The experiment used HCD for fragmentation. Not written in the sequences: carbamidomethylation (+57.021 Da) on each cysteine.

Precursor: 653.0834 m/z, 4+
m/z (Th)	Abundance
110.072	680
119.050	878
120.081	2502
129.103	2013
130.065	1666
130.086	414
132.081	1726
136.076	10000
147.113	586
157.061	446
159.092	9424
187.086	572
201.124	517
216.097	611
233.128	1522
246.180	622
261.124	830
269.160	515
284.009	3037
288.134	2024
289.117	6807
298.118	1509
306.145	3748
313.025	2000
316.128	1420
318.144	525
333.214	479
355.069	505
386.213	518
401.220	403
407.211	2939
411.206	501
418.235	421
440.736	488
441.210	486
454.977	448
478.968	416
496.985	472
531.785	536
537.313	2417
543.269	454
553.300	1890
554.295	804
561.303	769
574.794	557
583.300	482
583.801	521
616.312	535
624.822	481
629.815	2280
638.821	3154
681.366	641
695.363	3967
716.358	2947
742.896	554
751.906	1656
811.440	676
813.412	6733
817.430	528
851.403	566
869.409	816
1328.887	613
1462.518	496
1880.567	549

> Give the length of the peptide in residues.
22 amino acid residues.

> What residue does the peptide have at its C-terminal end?
Lysine (K)

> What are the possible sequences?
{"KGFIDLHSYSQLLMYPYGYSVK": "99%"}

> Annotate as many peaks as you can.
{"136.076": "imm Y", "813.412": "y7", "695.363": "b12++", "638.821": "b11++", "716.358": "y6", "407.211": "y7++", "120.081": "imm F", "629.815": "b11-H2O++", "129.103": "y1-H2O", "553.300": "y5", "751.906": "b13++", "233.128": "internal YP-CO", "261.124": "internal YP", "561.303": "b5", "110.072": "imm H", "811.440": "b7", "246.180": "y2", "216.097": "internal SQ", "147.113": "y1", "574.794": "b10++", "742.896": "b13-H2O++", "817.430": "b14++", "318.144": "internal PYG", "440.736": "b8-H2O++", "333.214": "y3", "130.086": "y1-NH3"}

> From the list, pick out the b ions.
b5, b7, b10, b11, b12, b13 and b14.

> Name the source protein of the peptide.
Carboxypeptidase A4 (CPA4, Q9UI42), residues 302 to 323.

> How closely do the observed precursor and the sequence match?
Theory gives m/z 653.0832; the error is then +0.3 ppm.